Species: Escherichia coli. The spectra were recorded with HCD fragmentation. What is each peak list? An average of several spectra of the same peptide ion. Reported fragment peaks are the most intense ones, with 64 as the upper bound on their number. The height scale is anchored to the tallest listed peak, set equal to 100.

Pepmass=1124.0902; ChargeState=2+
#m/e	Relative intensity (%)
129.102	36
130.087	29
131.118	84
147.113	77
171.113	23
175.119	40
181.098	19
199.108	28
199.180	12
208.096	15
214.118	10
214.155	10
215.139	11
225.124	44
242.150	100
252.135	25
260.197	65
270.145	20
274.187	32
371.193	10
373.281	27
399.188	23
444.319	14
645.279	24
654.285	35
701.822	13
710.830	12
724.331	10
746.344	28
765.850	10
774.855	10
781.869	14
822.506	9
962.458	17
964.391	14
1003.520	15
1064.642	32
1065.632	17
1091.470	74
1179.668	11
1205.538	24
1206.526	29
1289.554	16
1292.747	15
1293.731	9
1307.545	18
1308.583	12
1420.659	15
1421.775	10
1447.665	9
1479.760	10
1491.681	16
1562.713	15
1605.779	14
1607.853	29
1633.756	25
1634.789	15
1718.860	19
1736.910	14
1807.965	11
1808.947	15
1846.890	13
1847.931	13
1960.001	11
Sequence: IQPTAEGEELDLETLAAALLK and a sodium ion in place of a proton (+21.982 Da), position not fixed by the fragments, probability 99%
Protein: ATP-dependent RNA helicase DeaD (deaD, P0A9P6)
Location: 410-430
Peaks accounted for:
129.10: y(1)-H2O
130.09: y(1)-NH3
147.11: y(1)
214.12: int(AAA)
214.16: a(2)
225.12: b(2)-NH3
242.15: b(2)
252.14: int(PTA-H2O)
260.20: y(2)
270.15: int(PTA)
373.28: y(3)
399.19: int(PTAE)
444.32: y(4)
1003.52: y(19)++
1064.64: y(10)
1065.63: y(10) isotope
1179.67: y(11)
1292.75: y(12)
1293.73: y(12) isotope
1447.67: b(13)
1607.85: y(15)
1736.91: y(16)